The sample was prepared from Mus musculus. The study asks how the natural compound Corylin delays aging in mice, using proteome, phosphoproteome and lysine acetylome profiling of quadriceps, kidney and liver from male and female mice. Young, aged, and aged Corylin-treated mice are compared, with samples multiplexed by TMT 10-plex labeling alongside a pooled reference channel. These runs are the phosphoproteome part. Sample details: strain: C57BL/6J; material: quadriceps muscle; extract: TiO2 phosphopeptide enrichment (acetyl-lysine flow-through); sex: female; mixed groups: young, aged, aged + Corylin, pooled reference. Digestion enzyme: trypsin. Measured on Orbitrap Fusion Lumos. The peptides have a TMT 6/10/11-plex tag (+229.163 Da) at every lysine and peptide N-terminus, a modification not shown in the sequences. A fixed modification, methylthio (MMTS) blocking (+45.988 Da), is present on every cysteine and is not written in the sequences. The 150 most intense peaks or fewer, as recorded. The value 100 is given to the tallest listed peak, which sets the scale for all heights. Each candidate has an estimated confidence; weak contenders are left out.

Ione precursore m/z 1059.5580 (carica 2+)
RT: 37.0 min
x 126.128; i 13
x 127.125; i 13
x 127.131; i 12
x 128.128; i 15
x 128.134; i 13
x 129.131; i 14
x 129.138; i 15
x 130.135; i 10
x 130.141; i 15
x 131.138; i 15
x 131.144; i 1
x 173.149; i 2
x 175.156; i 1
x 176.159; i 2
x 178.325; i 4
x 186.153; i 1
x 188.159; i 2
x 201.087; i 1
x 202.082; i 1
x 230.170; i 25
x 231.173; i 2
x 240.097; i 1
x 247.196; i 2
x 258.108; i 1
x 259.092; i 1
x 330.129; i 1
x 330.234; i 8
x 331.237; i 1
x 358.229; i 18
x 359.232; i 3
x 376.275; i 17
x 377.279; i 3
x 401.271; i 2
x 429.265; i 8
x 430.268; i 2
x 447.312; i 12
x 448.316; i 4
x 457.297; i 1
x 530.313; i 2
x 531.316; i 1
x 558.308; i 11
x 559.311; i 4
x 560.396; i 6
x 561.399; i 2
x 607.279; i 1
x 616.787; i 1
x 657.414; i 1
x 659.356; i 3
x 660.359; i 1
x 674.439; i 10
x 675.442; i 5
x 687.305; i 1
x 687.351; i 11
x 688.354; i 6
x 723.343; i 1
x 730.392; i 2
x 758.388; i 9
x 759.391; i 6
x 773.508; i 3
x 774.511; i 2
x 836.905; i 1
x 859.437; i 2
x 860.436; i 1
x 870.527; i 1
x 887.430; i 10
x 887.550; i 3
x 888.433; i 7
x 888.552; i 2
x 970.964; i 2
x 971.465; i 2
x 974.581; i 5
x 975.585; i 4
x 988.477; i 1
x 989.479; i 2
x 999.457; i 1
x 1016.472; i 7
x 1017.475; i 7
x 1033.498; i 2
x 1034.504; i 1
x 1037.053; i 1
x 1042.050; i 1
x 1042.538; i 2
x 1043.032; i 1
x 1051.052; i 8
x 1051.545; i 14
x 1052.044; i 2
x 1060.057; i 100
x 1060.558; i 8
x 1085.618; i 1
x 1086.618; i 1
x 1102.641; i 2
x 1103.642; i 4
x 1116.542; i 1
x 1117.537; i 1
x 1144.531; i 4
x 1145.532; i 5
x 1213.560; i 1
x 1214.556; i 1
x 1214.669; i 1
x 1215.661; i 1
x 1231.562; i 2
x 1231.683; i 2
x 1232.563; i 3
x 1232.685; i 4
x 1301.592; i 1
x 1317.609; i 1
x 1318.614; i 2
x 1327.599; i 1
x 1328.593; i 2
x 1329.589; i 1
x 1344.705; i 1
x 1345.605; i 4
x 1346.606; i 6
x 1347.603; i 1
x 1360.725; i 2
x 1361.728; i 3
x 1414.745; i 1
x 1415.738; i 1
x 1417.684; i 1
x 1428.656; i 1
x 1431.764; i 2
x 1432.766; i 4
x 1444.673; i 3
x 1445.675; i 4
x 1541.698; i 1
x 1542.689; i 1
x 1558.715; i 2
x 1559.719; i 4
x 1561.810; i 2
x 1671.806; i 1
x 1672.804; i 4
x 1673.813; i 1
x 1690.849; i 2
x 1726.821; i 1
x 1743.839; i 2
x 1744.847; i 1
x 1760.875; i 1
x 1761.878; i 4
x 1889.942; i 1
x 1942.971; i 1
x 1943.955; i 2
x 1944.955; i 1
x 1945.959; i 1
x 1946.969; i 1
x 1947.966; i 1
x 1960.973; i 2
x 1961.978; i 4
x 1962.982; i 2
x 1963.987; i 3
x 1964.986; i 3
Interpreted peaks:
* 230.170 = cleaved tag
* 358.229 = b1+
* 376.275 = y1+
* 128.128 = reporter ion
* 131.138 = reporter ion
* 130.141 = reporter ion
* 129.138 = reporter ion
* 1051.545 = p-NH3++ 13C
* 129.131 = reporter ion
* 126.128 = reporter ion
* 127.125 = reporter ion
* 128.134 = reporter ion
* 447.312 = y2+
* 127.131 = reporter ion
* 558.308 = b3+
* 687.351 = b4+
* 130.135 = reporter ion
* 674.439 = y4+
* 887.430 = b6+
* 758.388 = b5+
* 1051.052 = p-NH3++
* 429.265 = b2+
* 330.234 = a1+
* 1016.472 = b7+
* 888.433 = b6+ 13C
* 1017.475 = b7+ 13C
* 688.354 = b4+ 13C
* 1346.606 = b10+ 13C
* 560.396 = y3+
* 759.391 = b5+ 13C
* 675.442 = y4+ 13C
* 1145.532 = b8+ 13C
* 974.581 = y7+
* 1144.531 = b8+
* 1445.675 = b11+ 13C
* 1345.605 = b10+
* 559.311 = b3+ 13C
* 975.585 = y7+ 13C
* 448.316 = y2+ 13C
* 377.279 = y1+ 13C
* 1444.673 = b11+
* 773.508 = y5+
* 659.356 = a4+
* 887.550 = y6+
* 359.232 = b1+ 13C
* 1361.728 = y10+ 13C
* 1102.641 = y8+
* 530.313 = a3+
* 774.511 = y5+ 13C
* 1231.683 = y9+
* 231.173 = cleaved tag 13C
* 401.271 = a2+
* 859.437 = a6+
* 888.552 = y6+ 13C
* 1231.562 = b9+
* 1558.715 = b12+
* 430.268 = b2+ 13C
* 1360.725 = y10+
* 1431.764 = y11+
* 561.399 = y3+ 13C
* 1052.044 = p-NH3++ 13C2
* 730.392 = a5+
* 989.479 = a7+ 13C
* 660.359 = a4+ 13C
* 1085.618 = y8-NH3+
* 1542.689 = b12-NH3+ 13C
* 988.477 = a7+
* 330.129 = int AEE
* 1541.698 = b12-NH3+
* 1347.603 = b10+ 13C2
* 860.436 = a6+ 13C
* 531.316 = a3+ 13C
* 1760.875 = y14+
* 1414.745 = y11-NH3+
* 1086.618 = y8-NH3+ 13C
* 201.087 = int AE
* 259.092 = int EE
* 657.414 = y4-NH3+
* 1116.542 = a8+
* 258.108 = int EQ
* 1671.806 = b13+
* 1213.560 = b9-H2O+
* 131.144 = reporter ion
* 1327.599 = b10-H2O+
* 240.097 = int EQ-H2O
* 1317.609 = a10+
* 1415.738 = y11-NH3+ 13C
* 870.527 = y6-NH3+
* 331.237 = a1+ 13C
* 202.082 = int SN
Matches:
1) QAEEAEEQSNVNLAK [high]
Mods: only the fixed ones | Chemical formula: C83[13C]8H150N22[15N]2O33 | Calculated mass: 2117.1006 Da | Share of listed intensity explained: 69% | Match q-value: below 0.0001